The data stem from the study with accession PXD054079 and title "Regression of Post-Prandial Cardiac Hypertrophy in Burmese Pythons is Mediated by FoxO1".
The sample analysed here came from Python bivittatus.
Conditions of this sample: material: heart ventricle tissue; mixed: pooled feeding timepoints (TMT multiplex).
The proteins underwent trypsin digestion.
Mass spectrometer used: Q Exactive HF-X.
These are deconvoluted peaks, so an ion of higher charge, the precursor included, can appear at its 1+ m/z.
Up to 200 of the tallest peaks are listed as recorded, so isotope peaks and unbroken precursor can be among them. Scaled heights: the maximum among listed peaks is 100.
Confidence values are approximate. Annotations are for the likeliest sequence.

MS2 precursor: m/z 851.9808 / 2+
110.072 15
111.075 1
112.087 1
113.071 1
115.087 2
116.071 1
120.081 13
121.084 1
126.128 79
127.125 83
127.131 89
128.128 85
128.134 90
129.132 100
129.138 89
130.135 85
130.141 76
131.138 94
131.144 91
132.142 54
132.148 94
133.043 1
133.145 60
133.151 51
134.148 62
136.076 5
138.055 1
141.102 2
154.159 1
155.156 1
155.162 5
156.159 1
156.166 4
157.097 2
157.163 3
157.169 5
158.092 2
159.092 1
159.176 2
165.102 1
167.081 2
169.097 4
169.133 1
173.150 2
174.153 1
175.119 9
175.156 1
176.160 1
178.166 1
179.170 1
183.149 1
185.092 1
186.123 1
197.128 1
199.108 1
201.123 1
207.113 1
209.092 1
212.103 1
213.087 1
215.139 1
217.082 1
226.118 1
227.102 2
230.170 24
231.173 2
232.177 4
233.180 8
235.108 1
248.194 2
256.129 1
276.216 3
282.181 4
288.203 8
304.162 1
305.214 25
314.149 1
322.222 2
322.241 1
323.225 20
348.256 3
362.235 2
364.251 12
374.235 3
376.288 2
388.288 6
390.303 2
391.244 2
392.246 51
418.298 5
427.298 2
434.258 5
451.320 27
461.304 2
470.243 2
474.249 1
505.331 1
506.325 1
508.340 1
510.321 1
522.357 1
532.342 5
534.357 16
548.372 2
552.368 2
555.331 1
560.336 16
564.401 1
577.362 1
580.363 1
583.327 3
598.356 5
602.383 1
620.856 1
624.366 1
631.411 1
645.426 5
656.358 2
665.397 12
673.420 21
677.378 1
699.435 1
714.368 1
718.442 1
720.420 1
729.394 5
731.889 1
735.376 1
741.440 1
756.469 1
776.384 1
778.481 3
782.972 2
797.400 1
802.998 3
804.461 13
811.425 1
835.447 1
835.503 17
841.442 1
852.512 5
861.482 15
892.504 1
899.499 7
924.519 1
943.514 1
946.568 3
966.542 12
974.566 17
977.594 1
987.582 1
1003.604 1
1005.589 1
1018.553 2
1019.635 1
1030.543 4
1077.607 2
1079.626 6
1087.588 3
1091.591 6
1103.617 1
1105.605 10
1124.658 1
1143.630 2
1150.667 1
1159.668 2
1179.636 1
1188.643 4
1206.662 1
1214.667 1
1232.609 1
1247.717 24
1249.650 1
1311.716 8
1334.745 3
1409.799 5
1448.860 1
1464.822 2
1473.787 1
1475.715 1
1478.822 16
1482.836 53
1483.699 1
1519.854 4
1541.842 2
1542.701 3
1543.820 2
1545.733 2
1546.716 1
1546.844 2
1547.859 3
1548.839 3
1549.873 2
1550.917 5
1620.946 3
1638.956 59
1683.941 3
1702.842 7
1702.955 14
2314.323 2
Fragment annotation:
y1 +K(tmtpro) 451.320
y2 +M(ox) 598.356
y3 +M 729.394
y5 +GL 899.499
y6 +M 1030.543
y7 +L 1143.630
y8 +A 1214.667
y9 +P 1311.716
y9²⁺ 656.358
b1 +(tmtpro)-S 392.246
b3 +PA 560.336
b4 +L 673.420
b5 +M 804.461
b6 +G 861.482
b7 +L 974.566
b8 +M 1105.605
y2-CH4SO 534.357
y3-CH4SO 665.397
y4-CH4SO 778.481
y5-CH4SO 835.503
y6-CH4SO 966.542
y7-CH4SO 1079.626
y8-CH4SO 1150.667
y9-CH4SO 1247.717
y9-CH4SO²⁺ 624.366
b8-H2O 1087.588
b9-CH4SO 1188.643
a1 364.251
a2 461.304
a3 532.342
a4 645.426
a7 946.568
a8 1077.607
prec 1702.955
internal-PAL 282.181
internal-PALMG 470.243
internal-PALMGL 583.327
tag ion 305.214
reporter 126.128
reporter 127.125
reporter 127.131
reporter 128.128
reporter 128.134
reporter 129.132
reporter 129.138
reporter 130.135
reporter 130.141
reporter 131.138
reporter 131.144
reporter 132.142
reporter 132.148
reporter 133.145
reporter 133.151
reporter 134.148
First choice: (tmtpro)-SPALMGLMM(ox)K(tmtpro)
Posterior probability: 0.99
Lower-ranked matches: n/a
Mods: a TMTpro tag on the N-terminus, oxidation on M9 and a TMTpro tag on K10
Precursor mass error: -0.4 ppm
Cleavages seen: 9 of 9
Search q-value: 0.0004
Protein match: Growth hormone-inducible transmembrane protein (GHITM, A0A9F2Q2S4)
Residues: 164-173
Measured neutral mass: 1701.947 Da
Residues the ladder does not order: none